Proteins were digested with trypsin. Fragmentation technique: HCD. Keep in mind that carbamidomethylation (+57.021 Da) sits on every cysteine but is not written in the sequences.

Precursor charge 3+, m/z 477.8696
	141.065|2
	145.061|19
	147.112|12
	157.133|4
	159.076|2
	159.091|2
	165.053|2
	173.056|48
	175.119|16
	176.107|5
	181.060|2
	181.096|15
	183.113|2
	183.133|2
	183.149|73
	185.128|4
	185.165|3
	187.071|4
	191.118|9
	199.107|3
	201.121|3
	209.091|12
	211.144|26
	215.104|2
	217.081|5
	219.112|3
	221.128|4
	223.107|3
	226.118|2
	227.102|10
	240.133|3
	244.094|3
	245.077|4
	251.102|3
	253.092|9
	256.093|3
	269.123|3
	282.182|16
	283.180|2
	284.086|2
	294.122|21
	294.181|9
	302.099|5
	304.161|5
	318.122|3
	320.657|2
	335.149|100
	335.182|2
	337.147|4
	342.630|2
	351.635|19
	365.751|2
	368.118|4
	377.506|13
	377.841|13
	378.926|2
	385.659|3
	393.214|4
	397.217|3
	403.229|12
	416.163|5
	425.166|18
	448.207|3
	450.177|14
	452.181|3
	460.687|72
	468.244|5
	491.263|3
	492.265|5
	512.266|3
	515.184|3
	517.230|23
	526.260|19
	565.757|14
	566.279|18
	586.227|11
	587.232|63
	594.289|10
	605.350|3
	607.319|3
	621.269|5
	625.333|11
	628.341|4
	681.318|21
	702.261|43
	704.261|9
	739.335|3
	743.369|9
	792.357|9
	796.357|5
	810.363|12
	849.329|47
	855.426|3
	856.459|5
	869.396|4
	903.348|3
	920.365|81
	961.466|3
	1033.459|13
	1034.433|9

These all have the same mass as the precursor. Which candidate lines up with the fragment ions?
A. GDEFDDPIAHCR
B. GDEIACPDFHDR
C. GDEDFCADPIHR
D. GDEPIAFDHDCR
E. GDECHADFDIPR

Answer: D
b and y ions that find a matching peak: 5 for A, 4 for B, 4 for C, 16 for D and 4 for E.

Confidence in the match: firm, 99%
Fragment assignments: 175.119 y1, 335.149 y2, 450.177 y3, 587.232 y4, 294.122 y4^2, 702.261 y5, 351.635 y5^2, 849.329 y6, 425.166 y6^2, 920.365 y7, 460.687 y7^2, 1033.459 y8, 517.230 y8^2, 565.757 y9^2, 377.506 y9^3, 173.056 b2, 302.099 b3, 318.122 y2-17, 217.081 y3-17^2, 342.630 y5-18^2, 416.163 y6-18^2, 903.348 y7-17, 621.269 y10-18^2, 284.086 b3-18, 145.061 a2, 157.133 internal IA-28, 183.149 internal PI-28, 185.128 internal IA, 191.118 internal AF-28, 199.107 internal EP-28, 209.091 internal EP-18, 211.144 internal PI, 219.112 internal AF, 227.102 internal EP, 245.077 internal DE, 253.092 internal DH, 282.182 internal PIA, 368.118 internal DHD, 515.184 internal FDHD, 377.841 y9^3 iso1